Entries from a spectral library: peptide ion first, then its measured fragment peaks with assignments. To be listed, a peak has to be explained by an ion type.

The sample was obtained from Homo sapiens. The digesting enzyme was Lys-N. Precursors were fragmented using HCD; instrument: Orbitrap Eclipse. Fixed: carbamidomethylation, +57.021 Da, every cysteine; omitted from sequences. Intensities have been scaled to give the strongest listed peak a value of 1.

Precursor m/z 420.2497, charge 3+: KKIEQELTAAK
(129.102;1.00) b2²⁺
(390.234;0.36) y4
(218.150;0.35) y2
(147.113;0.35) y1
(130.086;0.28) y1-NH3
(503.319;0.22) y5
(297.159;0.20) y8³⁺
(289.188;0.18) y3
(632.362;0.14) y6
Posterior probability: 0.99